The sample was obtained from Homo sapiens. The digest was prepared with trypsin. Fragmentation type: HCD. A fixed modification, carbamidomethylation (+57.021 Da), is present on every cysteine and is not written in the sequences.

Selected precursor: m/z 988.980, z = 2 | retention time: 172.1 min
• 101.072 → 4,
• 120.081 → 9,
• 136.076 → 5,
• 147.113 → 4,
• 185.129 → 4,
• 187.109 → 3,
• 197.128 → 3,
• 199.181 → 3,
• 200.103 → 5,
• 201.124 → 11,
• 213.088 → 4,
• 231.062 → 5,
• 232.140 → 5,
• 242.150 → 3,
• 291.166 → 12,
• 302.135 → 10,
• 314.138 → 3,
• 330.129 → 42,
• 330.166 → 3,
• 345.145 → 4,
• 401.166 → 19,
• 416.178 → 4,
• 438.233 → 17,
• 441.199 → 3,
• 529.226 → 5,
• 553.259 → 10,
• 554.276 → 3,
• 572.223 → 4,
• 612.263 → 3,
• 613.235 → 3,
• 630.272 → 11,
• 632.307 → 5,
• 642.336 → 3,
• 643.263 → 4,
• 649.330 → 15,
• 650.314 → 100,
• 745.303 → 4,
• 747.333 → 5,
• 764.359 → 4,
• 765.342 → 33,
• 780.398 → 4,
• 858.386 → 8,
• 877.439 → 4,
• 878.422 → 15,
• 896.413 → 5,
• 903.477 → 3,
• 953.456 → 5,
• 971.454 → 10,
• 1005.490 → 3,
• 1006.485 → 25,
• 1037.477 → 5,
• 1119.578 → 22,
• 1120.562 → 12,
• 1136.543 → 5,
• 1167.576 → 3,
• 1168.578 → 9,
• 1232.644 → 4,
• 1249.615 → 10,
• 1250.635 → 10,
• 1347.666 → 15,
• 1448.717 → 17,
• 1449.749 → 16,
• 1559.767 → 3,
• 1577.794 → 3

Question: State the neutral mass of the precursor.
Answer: 1975.945 Da, obtained as 2 × (m/z − 1.00728).

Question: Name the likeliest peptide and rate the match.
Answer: {"DDVAQTDLLQIDPN(deam)FGSK": "secure, 99%"}

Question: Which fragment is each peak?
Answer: imm Q = 101.072, imm F = 120.081, y_1 = 147.113, AQ internal = 200.103, DP internal = 213.088, b_2 = 231.062, LQ internal = 242.150, y_3 = 291.166, a_3 = 302.135, b_3 = 330.129, TDL internal = 330.166, b_4 = 401.166, AQTD internal = 416.178, y_4 = 438.233, IDPN(deam) internal = 441.199, b_5 = 529.226, y_5 = 553.259, b_6-H2O = 612.263, b_6-NH3 = 613.235, b_6 = 630.272, y_6-H2O = 632.307, y_6 = 650.314, b_7 = 745.303, y_7-H2O = 747.333, y_7 = 765.342, b_8 = 858.386, y_8 = 878.422, b_9-H2O = 953.456, b_9 = 971.454, y_9 = 1006.485, y_10 = 1119.578, y_11 = 1232.644, y_12 = 1347.666, y_13 = 1448.717, y_14-NH3 = 1559.767

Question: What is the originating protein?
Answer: Amino acid transporter heavy chain SLC3A2 (SLC3A2, P08195), residues 270 to 287.

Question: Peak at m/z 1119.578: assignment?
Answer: mz=1119.578; ion=y_10; description=the last 10 residues (LQIDPNFGSK), charge 1+

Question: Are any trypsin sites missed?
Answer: None present.

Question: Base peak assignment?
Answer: At m/z 650.314: y_6, corresponding to the last 6 residues (PNFGSK), charge 1+.